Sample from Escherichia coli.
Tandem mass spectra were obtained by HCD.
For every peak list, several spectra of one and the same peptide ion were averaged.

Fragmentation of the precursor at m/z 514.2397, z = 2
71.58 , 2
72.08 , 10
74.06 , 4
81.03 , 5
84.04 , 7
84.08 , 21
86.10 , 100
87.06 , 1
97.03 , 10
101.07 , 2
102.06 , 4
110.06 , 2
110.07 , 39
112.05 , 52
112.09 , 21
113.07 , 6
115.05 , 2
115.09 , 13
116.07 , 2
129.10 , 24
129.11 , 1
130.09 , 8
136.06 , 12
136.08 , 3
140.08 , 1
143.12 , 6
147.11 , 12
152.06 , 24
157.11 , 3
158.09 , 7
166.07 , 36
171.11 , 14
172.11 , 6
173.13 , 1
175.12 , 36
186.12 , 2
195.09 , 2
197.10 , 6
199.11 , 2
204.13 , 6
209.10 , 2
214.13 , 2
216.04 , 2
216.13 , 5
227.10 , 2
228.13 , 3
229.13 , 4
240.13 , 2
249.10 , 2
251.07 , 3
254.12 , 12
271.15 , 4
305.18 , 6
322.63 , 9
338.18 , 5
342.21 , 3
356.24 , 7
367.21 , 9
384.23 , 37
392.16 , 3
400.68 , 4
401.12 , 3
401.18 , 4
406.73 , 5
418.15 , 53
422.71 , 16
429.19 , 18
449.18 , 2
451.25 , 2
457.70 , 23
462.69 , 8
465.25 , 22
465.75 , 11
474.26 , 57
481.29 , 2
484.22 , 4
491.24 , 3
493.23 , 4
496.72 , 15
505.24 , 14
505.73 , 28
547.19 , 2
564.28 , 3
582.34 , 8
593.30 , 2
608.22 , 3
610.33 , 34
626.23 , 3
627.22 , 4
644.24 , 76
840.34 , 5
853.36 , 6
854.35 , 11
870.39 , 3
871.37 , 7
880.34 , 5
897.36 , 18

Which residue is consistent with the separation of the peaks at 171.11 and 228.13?
Gap 57.02: glycine (G), residue mass 57.02.

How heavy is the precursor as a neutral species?
The neutral mass is 1026.465 Da, from (m/z − 1.00728) × 2.

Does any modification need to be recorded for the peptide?
Yes. Modification entry: phosphorylation on Y7.

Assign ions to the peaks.
175.12: y1; 418.15: y2; 547.19: y3; 644.24: y4; 322.63: y4++; 400.68: y5++; 429.19: y6++; 457.70: y7++; 171.11: b2; 228.13: b3; 384.23: b4; 481.29: b5; 610.33: b6; 853.36: b7; 157.11: y1-H2O; 158.09: y1-NH3; 401.12: y2-NH3; 626.23: y4-H2O; 627.22: y4-NH3; 392.16: y5-NH3++; 840.34: y6-NH3; 897.36: y7-NH3; 449.18: y7-NH3++; 367.21: b4-NH3; 593.30: b6-NH3; 143.12: a2; 356.24: a4; 582.34: a6; 465.25: parent-H3PO4++; 505.24: parent-H2O++; 505.73: parent-NH3++; 87.06: internal GG-CO; 115.05: internal GG; 199.11: internal PE-CO; 214.13: internal GR; 227.10: internal PE; 271.15: internal GGR; 84.04: Imm-E-H2O; 86.10: Imm-L/I; 102.06: Imm-E; 112.09: Imm-R-NH3; 129.11: Imm-R; 136.08: Imm-Y; 216.04: Imm-Y(ph); 465.75: parent-H3PO4++ M+1

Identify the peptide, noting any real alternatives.
  LGGRPEY(ph)R [99%]

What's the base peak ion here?
m/z 86.10 is labelled Imm-L/I, which refers to the immonium ion of leucine or isoleucine.

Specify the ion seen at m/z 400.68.
The peak at m/z 400.68 comes from y5++, that is, the last 5 residues (RPEYR), charge 2+.

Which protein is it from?
Ribose-5-phosphate isomerase A (rpiA, P0A7Z0), residues 150 to 157.